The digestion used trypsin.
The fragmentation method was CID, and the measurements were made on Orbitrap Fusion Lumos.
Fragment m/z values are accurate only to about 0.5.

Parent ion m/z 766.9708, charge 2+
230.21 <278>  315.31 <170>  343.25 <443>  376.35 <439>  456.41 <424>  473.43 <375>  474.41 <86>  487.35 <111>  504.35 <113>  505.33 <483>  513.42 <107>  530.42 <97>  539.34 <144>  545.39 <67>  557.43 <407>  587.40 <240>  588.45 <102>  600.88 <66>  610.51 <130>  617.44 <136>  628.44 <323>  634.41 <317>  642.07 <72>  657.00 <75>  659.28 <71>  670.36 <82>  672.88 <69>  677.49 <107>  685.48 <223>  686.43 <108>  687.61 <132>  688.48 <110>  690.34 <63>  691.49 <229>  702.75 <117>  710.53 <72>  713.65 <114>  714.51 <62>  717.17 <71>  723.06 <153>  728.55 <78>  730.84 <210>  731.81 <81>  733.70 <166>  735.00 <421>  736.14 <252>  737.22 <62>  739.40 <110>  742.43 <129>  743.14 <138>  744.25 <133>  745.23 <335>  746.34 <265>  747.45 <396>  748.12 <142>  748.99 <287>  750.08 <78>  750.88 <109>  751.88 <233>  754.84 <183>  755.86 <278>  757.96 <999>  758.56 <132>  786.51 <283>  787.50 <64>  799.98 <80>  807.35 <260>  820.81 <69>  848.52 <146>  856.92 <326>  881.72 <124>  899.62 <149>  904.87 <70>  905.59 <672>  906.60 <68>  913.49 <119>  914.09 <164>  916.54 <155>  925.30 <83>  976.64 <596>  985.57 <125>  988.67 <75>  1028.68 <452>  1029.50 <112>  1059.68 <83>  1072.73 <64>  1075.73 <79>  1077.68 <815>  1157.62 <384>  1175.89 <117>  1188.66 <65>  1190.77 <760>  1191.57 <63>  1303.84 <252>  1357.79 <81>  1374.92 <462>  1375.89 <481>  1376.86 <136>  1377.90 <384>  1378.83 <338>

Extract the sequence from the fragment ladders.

A precursor at m/z 766.9708 with charge 2+ means a neutral mass of 1531.927 Da.

Reading from the C-terminal end, the y series starts at water plus a proton (19.018):
y1 376.35: +357.33 = K(+229.16)
y2 505.33: +128.98 = E
y3 634.41: +129.08 = E
y4 747.45: +113.04 = L/I
y5 848.52: +101.07 = T
y6 905.59: +57.07 = G
y7 976.64: +71.05 = A
y8 1077.68: +101.04 = T
y9 1190.77: +113.09 = L/I
MH+ minus the last y ion: 342.16 = L/I with the terminal +229.16

The b series is read from the N-terminus and starts from a proton (1.007):
b1 343.25: +342.24 = L/I with the terminal +229.16
b2 456.41: +113.16 = L/I
b3 557.43: +101.02 = T
b4 628.44: +71.01 = A
b5 685.48: +57.04 = G
b6 786.51: +101.03 = T
b7 899.62: +113.11 = L/I
b8 1028.68: +129.06 = E
b9 1157.62: +128.94 = E
From the last b ion to the whole peptide (MH+ - H2O): 357.30 = K(+229.16)

Record: peptide [+229.1629]-LLTAGTIEEK[+229.1629], matched; mass 1531.923 Da, calculated. Telling L from I takes more than these masses.

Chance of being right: 99%
Annotated peaks:
757.96  precursor-H2O^2+
1077.68  y8
1190.77  y9
905.59  y6
976.64  y7
505.33  y2
1028.68  b8
343.25  b1
376.35  y1
456.41  b2
557.43  b3
747.45  y4
1157.62  b9
628.44  b4
634.41  y3
786.51  b6
685.48  b5
315.31  a1
899.62  b7
848.52  y5
539.34  b3-H2O or y8^2+
610.51  b4-H2O
1029.50  b8 M+1
487.35  y2-H2O
686.43  b5 M+1
1059.68  y8-H2O
906.60  y6 M+1
787.50  b6 M+1